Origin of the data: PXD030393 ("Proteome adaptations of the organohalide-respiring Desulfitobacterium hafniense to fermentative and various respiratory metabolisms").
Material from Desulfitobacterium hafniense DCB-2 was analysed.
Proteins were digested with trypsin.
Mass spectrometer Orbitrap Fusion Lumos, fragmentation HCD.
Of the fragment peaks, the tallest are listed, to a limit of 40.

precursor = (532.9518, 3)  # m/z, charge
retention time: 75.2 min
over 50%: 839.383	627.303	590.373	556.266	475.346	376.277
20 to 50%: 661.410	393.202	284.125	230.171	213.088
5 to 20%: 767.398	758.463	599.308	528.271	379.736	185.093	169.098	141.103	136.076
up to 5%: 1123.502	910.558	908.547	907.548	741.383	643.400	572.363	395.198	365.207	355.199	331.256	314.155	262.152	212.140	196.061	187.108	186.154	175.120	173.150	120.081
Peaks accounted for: 136.076 [Imm-Y] | 141.103 [internal AP-CO] | 169.098 [internal AP] | 185.093 [internal PD-CO] | 213.088 [internal PD] | 230.171 [cleaved tag] | 284.125 [internal APD] | 365.207 [a1+] | 376.277 [y1+] | 379.736 [y5++] | 393.202 [b1+] | 475.346 [y2+] | 528.271 [a2+] | 556.266 [b2+] | 572.363 [y3-H2O+] | 590.373 [y3+] | 599.308 [a3+] | 627.303 [b3+] | 643.400 [y4-H2O+] | 661.410 [y4+] | 758.463 [y5+] | 839.383 [b5+]
Match: [TMT6plex]-M[Dioxidation]YAPDPADVK[TMT6plex]
Probability: 0.90
Elemental formula: C65[13C]8H115N13[15N]2O22S | Calculated monoisotopic mass: 1595.8271 Da | Matched intensity: 93% | Cleavages seen: 8 of 9 | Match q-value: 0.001 | Protein's organism: Desulfitobacterium hafniense | Neutral mass: 1595.834 Da | Residues the ladder does not order: P4-D5